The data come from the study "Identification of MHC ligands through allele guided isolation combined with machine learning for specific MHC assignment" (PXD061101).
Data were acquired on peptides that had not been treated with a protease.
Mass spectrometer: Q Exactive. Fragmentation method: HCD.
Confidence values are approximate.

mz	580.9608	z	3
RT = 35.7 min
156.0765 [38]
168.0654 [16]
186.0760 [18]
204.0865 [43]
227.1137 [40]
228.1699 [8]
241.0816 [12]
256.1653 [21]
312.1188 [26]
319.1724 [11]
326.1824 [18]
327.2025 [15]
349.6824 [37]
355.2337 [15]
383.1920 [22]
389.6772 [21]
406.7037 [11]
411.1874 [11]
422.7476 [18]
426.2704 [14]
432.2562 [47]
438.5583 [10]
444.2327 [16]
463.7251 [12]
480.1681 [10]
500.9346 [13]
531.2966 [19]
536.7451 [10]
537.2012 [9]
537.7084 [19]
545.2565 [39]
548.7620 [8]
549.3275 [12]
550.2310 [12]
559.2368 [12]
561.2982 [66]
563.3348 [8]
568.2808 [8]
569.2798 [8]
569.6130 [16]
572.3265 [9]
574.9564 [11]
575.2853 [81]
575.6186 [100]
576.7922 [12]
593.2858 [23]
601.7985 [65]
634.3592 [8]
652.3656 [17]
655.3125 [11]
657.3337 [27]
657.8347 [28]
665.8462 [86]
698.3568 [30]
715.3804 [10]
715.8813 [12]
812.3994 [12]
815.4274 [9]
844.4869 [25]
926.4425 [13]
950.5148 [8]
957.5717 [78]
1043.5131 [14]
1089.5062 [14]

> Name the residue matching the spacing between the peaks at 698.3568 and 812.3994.
Spacing 114.0426 -> asparagine (N), residue mass 114.0429.

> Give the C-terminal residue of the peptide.
Glycine (G).

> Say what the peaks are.
y3 319.1724, y4 432.2562, y5 561.2982, y6 698.3568, y6²⁺ 349.6824, y7 812.3994, y7²⁺ 406.7037, y8 926.4425, y8²⁺ 463.7251, y9 1089.5062, y9²⁺ 545.2565, y10²⁺ 601.7985, y11²⁺ 665.8462, y12²⁺ 715.3804, y13³⁺ 500.9346, b2 241.0816, b3 312.1188, b4 411.1874, b6 652.3656, b7 815.4274, b9 1043.5131, b11²⁺ 655.3125, y9-NH3²⁺ 536.7451, y10-NH3²⁺ 593.2858, y11-NH3²⁺ 657.3337, b6-H2O 634.3592, a4 383.1920, precursor-H2O³⁺ 574.9564, precursor-NH3³⁺ 575.2853, int. VK 228.1699, precursor-NH3³⁺ M+1 575.6186, y11-NH3²⁺ M+1 657.8347, y12²⁺ M+1 715.8813

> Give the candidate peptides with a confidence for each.
[Gln->pyro-Glu]-QEAVKLYNNHEIRSG
Confidence: 99%